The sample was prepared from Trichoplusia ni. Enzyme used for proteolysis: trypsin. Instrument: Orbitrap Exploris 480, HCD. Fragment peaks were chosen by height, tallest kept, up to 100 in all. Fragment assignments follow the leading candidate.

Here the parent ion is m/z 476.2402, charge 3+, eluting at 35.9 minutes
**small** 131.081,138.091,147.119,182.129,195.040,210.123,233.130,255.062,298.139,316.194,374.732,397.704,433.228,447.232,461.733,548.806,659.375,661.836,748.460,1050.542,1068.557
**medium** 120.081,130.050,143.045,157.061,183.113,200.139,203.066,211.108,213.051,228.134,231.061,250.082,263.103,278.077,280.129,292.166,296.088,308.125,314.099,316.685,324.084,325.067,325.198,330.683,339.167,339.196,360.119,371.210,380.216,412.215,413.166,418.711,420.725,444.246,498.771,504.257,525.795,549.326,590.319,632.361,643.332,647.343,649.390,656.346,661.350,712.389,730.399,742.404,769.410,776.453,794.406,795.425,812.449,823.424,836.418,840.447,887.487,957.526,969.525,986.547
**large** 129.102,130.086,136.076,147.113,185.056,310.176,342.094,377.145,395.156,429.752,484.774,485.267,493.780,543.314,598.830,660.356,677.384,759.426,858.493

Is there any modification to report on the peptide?
Yes: dehydration on E3.

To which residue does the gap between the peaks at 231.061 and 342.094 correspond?
Delta = 111.033; match: glutamate (E) with dehydration (residue mass 111.032).

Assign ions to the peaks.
[(147.113, "y1"), (310.176, "y2"), (447.232, "y3"), (504.257, "y4"), (660.356, "y5"), (330.683, "y5(2+)"), (759.426, "y6"), (380.216, "y6(2+)"), (858.493, "y7"), (429.752, "y7(2+)"), (986.547, "y8"), (493.780, "y8(2+)"), (543.314, "y9(2+)"), (598.830, "y10(2+)"), (656.346, "y11(2+)"), (231.061, "b2"), (342.094, "b3"), (129.102, "y1-H2O"), (130.086, "y1-NH3"), (292.166, "y2-H2O"), (643.332, "y5-NH3"), (742.404, "y6-NH3"), (969.525, "y8-NH3"), (485.267, "y8-NH3(2+)"), (590.319, "y10-NH3(2+)"), (647.343, "y11-H2O(2+)"), (213.051, "b2-H2O"), (324.084, "b3-H2O"), (203.066, "a2"), (314.099, "a3"), (183.113, "internal E[Dehydrated]V-CO"), (200.139, "internal VQ-CO"), (211.108, "internal E[Dehydrated]V"), (228.134, "internal VQ"), (339.167, "internal E[Dehydrated]VQ"), (136.076, "imm(Y)")]

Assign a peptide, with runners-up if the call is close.
DDE[Dehydrated]VQVVRGHYK (probable, 90%)

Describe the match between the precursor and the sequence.
A theoretical m/z of 476.2406 puts the error at -0.9 ppm.

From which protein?
60S ribosomal protein L26 (LOC113505833, A0A7E5WUF4), residues 52 to 63.

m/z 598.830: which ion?
m/z 598.830 is y10(2+): the last 10 residues (EVQVVRGHYK), charge 2+.